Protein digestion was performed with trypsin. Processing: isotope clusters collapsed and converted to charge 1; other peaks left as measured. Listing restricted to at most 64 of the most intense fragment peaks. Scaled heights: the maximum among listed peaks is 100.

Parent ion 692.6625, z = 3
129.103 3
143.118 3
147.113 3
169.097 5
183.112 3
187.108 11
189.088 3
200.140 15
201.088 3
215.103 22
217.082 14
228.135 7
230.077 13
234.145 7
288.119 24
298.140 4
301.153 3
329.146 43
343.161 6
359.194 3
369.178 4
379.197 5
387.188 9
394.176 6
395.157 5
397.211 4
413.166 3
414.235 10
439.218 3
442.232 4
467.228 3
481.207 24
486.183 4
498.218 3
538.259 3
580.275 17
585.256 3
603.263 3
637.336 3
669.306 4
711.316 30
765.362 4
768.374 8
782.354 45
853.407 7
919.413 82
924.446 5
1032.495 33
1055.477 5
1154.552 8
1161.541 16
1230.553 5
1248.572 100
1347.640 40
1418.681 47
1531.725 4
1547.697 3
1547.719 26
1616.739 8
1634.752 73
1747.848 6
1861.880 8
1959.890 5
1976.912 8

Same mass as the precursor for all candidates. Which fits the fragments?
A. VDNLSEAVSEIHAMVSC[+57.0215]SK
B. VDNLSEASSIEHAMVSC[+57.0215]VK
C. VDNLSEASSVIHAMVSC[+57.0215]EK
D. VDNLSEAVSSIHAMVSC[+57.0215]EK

Answer: A (VDNLSEAVSEIHAMVSC[+57.0215]SK). Matched fragment ions of the b and y series: 21 for A, 11 for B, 12 for C and 14 for D.

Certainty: 0.99
Fragment matches: [(129.103, "y1-H2O"), (147.113, "y1"), (187.108, "a2"), (189.088, "int. SE-CO"), (200.140, "int. NL-CO"), (201.088, "int. EA"), (215.103, "b2"), (217.082, "int. SE"), (228.135, "int. NL"), (230.077, "int. DN"), (234.145, "y2"), (288.119, "int. SEA"), (301.153, "a3"), (329.146, "b3"), (343.161, "int. DNL"), (387.188, "int. SEAV"), (394.176, "y3"), (414.235, "a4"), (442.232, "b4"), (467.228, "int. SEIH"), (481.207, "y4"), (580.275, "y5"), (711.316, "y6"), (765.362, "y14-H2O^2+"), (782.354, "y7"), (919.413, "y8"), (1032.495, "y9"), (1161.541, "y10"), (1230.553, "y11-H2O"), (1248.572, "y11"), (1347.640, "y12"), (1418.681, "y13"), (1547.719, "y14"), (1616.739, "y15-H2O"), (1634.752, "y15"), (1747.848, "y16"), (1861.880, "y17"), (1959.890, "y18-NH3"), (1976.912, "y18")]